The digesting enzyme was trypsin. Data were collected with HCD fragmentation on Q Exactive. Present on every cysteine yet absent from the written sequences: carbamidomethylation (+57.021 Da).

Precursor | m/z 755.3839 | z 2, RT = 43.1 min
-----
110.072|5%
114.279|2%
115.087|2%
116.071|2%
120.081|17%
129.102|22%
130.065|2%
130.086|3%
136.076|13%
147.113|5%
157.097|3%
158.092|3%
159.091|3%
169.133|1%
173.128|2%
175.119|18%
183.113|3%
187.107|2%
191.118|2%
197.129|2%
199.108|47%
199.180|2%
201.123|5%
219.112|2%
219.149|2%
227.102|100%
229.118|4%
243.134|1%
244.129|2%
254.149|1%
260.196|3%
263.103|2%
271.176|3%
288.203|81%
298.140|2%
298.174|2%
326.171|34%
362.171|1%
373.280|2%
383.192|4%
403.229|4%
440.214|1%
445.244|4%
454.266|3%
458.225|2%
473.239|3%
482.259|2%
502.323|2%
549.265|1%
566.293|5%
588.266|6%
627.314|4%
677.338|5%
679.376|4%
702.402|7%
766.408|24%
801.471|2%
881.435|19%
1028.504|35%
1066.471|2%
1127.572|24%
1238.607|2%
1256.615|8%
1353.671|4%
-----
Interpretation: GVPEVFDSIYDIR
ID confidence: confident
Mods: none
Theoretical neutral mass: 1508.7511 Da
Precursor error: +1.4 ppm
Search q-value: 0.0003
Observed mass: 1508.753 Da
Peak identities: 120.081 = Imm-F; 129.102 = a2; 136.076 = Imm-Y; 157.097 = b2; 158.092 = y1-NH3; 169.133 = int VP-CO; 173.128 = int SI-CO; 175.119 = y1; 183.113 = int SI-H2O; 197.129 = int VP; 199.108 = int PE-CO; 201.123 = int SI; 227.102 = int PE; 229.118 = int EV; 254.149 = b3; 263.103 = int FD; 271.176 = y2-NH3; 288.203 = y2; 326.171 = int VPE; 362.171 = int VFD; 383.192 = b4; 403.229 = y3; 454.266 = a5; 473.239 = int PEVF; 482.259 = b5; 549.265 = y4-NH3; 566.293 = y4; 588.266 = int PEVFD; 677.338 = y11²⁺; 679.376 = y5; 766.408 = y6; 881.435 = y7; 1028.504 = y8; 1127.572 = y9; 1238.607 = y10-H2O; 1256.615 = y10; 1353.671 = y11